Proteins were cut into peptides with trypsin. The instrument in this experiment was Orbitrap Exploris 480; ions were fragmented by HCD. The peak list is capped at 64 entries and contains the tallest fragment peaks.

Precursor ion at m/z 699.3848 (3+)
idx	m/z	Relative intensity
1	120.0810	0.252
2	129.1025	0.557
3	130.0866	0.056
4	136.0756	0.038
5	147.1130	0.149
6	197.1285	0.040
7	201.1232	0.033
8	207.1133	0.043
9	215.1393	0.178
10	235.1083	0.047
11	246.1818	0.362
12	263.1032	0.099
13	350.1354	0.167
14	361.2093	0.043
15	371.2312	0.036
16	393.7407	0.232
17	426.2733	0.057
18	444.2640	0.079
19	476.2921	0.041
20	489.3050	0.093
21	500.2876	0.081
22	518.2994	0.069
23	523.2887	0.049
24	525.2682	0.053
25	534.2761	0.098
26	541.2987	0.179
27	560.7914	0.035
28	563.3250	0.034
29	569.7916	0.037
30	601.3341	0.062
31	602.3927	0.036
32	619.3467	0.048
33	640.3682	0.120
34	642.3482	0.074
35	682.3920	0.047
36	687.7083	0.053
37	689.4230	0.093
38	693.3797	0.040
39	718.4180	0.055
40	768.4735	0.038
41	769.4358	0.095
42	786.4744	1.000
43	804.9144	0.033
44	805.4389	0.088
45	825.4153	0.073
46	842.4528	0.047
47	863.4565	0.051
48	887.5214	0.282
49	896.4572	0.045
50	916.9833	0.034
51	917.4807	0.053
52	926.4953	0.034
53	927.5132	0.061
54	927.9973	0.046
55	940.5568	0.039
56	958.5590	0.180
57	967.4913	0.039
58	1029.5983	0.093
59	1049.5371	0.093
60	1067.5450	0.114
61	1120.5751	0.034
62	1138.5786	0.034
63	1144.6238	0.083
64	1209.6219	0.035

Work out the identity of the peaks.
Imm-F: 120.0810
y1-18: 129.1025
y1-17: 130.0866
y1: 147.1130
internal TV: 201.1232
internal SF-28: 207.1133
a2: 215.1393
internal SF: 235.1083
y2: 246.1818
internal FD: 263.1032
internal SFD: 350.1354
y3: 361.2093
b3: 371.2312
y7^2: 393.7407
internal PSIK: 426.2733
y8^2: 444.2640
y4: 489.3050
b4-18: 500.2876
b4: 518.2994
b9-18^2: 525.2682
b9^2: 534.2761
internal PSIKD: 541.2987
b10-18^2: 560.7914
b10^2: 569.7916
b5-18: 601.3341
y5: 602.3927
b5: 619.3467
internal PSIKDV: 640.3682
y6: 689.4230
parent-18^3: 693.3797
b6: 718.4180
y7: 786.4744
y16^2: 863.4565
y8: 887.5214
b17-18^2: 916.9833
b17-18^2 M+1: 917.4807
y17^2: 927.5132
y9-18: 940.5568
y9: 958.5590
y10: 1029.5983
b9-18: 1049.5371
b9: 1067.5450
b10-18: 1120.5751
b10: 1138.5786
y11: 1144.6238
b11: 1209.6219

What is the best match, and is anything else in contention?
EIKFTVSFDAATPSIKDVK - 99%

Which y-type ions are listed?
y1, y2, y3, y4, y5, y6, y7, y8, y9, y10, y11, y16 and y17.

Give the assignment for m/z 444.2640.
m/z 444.2640 is assigned as y8^2, that is, the last 8 residues (TPSIKDVK), charge 2+.

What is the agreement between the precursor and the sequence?
The computed m/z is 699.3807; the error is therefore +5.9 ppm.